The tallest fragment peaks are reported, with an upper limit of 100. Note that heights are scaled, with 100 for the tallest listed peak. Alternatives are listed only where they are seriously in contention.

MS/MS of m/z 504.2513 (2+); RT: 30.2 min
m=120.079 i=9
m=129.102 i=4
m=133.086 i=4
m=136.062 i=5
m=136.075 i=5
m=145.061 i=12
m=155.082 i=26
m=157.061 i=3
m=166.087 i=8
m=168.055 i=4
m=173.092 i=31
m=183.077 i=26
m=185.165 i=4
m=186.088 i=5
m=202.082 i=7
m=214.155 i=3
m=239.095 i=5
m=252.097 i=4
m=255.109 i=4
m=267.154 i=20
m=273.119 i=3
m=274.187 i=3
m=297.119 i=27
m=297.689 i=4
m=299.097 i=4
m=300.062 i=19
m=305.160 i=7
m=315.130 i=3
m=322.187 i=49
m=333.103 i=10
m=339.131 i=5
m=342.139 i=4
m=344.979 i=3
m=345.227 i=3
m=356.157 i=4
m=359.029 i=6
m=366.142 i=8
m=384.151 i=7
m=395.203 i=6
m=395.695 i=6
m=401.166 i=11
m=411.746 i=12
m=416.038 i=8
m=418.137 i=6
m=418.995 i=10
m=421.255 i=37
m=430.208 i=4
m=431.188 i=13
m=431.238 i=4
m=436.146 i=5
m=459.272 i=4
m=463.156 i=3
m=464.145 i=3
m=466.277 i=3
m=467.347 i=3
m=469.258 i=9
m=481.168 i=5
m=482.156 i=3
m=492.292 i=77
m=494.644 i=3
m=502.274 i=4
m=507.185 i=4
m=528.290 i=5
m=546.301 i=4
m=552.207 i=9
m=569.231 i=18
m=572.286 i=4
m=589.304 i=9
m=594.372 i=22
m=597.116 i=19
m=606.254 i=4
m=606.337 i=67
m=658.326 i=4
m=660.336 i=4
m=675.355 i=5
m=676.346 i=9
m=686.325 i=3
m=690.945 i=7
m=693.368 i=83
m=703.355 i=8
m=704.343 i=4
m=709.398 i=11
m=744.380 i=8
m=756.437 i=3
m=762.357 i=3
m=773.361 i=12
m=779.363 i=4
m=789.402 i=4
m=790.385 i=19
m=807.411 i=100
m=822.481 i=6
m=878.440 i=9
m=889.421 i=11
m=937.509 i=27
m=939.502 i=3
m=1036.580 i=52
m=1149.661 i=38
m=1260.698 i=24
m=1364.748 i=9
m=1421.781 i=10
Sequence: EANSNAVRF
Est. probability: 0.99
Modifications: none; Error: +4.8 ppm; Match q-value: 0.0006; From protein: Condensin complex subunit 3 (NCAPG, Q9BPX3); Residues: 108-116; Stretches of unproven order: none
Assignments:
m/z 166.087: y1+
m/z 322.187: y2+
m/z 421.255: y3+
m/z 492.292: y4+
m/z 606.337: y5+
m/z 693.368: y6+
m/z 807.411: y7+
m/z 878.440: y8+
m/z 315.130: b3+
m/z 305.160: y2-NH3+
m/z 589.304: y5-NH3+
m/z 675.355: y6-H2O+
m/z 676.346: y6-NH3+
m/z 789.402: y7-H2O+
m/z 790.385: y7-NH3+
m/z 395.203: y7-H2O++
m/z 395.695: y7-NH3++
m/z 183.077: b2-H2O+
m/z 297.119: b3-H2O+
m/z 384.151: b4-H2O+
m/z 569.231: b6-H2O+
m/z 173.092: a2+
m/z 186.088: int. AN
m/z 202.082: int. NS
m/z 255.109: int. ANS-H2O
m/z 273.119: int. ANS
m/z 120.079: imm. F

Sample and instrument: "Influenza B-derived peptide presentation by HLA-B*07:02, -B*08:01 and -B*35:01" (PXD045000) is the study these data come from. The material is from Homo sapiens. Sample conditions: strain: C1R.B*35:01; material: B-lymphoblastoid cells; genotype: transfected with HLA-B*35:01; treatment: uninfected; extract: HLA class I peptides immunopurified with W6/32 antibody; fraction: pool 3. A protease was not used on the sample before the peptides were measured. Measured on Q Exactive.